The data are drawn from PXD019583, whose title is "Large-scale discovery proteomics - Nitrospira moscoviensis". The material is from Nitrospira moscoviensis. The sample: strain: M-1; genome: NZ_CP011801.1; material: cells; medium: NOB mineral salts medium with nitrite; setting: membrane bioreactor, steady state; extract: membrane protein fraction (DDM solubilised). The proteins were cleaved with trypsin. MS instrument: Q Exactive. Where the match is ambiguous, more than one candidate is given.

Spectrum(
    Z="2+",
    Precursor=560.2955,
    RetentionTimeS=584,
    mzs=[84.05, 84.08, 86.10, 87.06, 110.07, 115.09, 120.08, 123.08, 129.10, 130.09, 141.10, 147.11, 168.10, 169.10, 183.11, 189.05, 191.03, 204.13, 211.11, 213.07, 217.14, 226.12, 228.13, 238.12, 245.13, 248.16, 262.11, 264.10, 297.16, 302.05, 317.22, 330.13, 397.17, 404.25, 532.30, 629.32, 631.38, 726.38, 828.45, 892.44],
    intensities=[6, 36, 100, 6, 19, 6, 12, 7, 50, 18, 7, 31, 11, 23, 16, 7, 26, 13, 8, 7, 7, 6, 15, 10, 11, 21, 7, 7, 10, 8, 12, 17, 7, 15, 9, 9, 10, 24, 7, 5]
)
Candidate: LNNM[+15.9949]VQGVTK
Reliability: 99%
Other possibilities: none
Mods: oxidation on M4
Monoisotopic mass: 1118.5754 Da
Error: +0.9 ppm
Explained intensity: 52%
Protein: Large ribosomal subunit protein uL6 (rplF, A0A0K2G9V7)
Protein positions: 72-81
Observed mass: 1118.576 Da
Identified fragments:
84.05 Imm-Q-NH3
84.08 Imm-K-NH3
86.10 Imm-L/I
87.06 Imm-N
129.10 y1-H2O
130.09 y1-NH3
147.11 y1
211.11 b2-NH3
228.13 b2
248.16 y2
404.25 y4
532.30 y5
631.38 y6